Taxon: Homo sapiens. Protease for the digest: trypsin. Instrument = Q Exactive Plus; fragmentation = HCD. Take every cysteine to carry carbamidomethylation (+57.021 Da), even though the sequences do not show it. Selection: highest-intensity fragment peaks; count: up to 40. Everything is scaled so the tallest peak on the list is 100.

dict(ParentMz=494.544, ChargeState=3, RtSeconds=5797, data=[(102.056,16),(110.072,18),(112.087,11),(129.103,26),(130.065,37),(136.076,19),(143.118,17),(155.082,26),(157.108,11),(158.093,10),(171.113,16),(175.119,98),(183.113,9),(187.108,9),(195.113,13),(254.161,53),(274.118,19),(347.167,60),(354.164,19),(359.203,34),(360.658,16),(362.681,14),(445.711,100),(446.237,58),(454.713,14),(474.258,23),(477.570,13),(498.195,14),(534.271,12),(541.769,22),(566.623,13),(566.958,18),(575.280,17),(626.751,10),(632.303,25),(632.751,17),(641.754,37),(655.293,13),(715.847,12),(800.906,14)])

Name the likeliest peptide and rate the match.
{"DWRQS(+79.97)PGEVGDR": 0.99}

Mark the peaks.
E immonium (102.056), R-NH3 immonium (112.087), y1-H2O (157.108), y1-NH3 (158.093), y1 (175.119), a2 (274.118), y3 (347.167), y4 (446.237), y10-H3PO4^2+ (541.769), y5 (575.280), y6 (632.303), b5-H3PO4 (655.293)

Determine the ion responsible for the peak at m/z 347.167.
The ion observed at m/z 347.167 is y3. It represents the last 3 residues (GDR), charge 1+.

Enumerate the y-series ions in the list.
y1, y3, y4, y5 and y6.

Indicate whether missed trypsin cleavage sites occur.
Missed sites: 1, after R3.

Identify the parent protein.
Phostensin (PPP1R18, Q6NYC8), residues 171 to 182.